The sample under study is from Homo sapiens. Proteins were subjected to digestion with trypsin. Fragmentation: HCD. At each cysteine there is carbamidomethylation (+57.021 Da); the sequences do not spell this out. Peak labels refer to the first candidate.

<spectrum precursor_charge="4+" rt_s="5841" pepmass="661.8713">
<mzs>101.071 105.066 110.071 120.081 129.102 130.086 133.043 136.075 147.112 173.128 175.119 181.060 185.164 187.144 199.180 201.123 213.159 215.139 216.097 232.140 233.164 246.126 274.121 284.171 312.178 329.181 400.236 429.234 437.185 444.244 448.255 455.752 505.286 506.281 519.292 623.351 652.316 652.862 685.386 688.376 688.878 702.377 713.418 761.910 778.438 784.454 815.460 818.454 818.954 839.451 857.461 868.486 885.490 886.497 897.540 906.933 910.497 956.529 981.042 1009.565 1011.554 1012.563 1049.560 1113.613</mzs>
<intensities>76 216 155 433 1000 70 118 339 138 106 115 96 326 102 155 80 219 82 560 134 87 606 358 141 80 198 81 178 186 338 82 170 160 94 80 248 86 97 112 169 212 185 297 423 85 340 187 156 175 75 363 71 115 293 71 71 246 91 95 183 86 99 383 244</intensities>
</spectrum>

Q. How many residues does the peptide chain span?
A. Residue count: 23.

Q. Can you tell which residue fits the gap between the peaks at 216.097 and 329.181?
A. Between the peaks lies a gap of 113.084, matching leucine or isoleucine (L/I), for which the residue mass is 113.084.

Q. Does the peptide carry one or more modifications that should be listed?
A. No modifications to list.

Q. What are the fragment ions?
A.
ion	m/z
y1	147.112
y2	284.171
y5	623.351
y5++	312.178
y7	857.461
y7++	429.234
y8	956.529
y11++	652.862
y12++	688.376
y13++	761.910
y14++	818.454
b2	216.097
b3	329.181
b6	685.386
b8	910.497
b8++	455.752
b9	1009.565
b9++	505.286
b18++	1011.554
y1-H2O	129.102
y1-NH3	130.086
y7-H2O	839.451
internal-GYKV	448.255
immonium Q	101.071
immonium H	110.071
immonium F	120.081
immonium Y	136.075
y12++ isotope	688.878
y14++ isotope	818.954

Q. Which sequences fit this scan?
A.
* SQLLKDPQVLFAGYKVPHPLEHK (0.99)

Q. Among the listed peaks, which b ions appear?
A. b2, b3, b6, b8, b9 and b18.